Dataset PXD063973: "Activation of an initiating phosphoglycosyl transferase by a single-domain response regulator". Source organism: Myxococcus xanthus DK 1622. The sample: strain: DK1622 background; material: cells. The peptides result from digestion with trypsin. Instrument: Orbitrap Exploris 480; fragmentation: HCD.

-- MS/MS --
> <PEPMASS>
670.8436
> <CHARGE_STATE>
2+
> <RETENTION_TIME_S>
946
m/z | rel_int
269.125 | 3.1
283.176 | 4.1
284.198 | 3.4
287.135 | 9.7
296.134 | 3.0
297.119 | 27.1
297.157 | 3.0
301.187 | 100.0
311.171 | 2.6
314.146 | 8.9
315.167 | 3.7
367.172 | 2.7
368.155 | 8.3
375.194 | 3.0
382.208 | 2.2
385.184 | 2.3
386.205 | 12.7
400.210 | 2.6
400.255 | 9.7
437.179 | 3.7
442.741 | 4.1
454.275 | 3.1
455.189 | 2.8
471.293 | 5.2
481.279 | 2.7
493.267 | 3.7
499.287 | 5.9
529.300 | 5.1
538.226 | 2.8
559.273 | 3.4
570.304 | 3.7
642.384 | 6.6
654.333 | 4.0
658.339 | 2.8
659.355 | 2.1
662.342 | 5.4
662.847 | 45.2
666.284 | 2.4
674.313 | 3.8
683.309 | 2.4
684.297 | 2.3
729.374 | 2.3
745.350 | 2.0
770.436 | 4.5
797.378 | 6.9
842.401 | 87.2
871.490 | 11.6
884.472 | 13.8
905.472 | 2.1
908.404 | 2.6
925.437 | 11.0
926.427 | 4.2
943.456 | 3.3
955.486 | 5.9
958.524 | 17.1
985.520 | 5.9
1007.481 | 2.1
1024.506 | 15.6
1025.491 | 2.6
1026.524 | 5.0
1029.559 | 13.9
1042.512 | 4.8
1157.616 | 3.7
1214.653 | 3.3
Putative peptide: VSQALPAPSDAER, high, 99%
Elemental formula: C56H93N17O21
Calculated monoisotopic mass: 1339.6732 Da
Cleavages seen: 5 of 12
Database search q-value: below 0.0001
Taxon: Myxococcus xanthus
Marked peaks: 674.313 = y6, 745.350 = y7, 842.401 = y8, 955.486 = y9, 1026.524 = y10, 315.167 = b3, 386.205 = b4, 499.287 = b5, 287.135 = y2-17, 297.157 = b3-18, 481.279 = b5-18, 471.293 = a5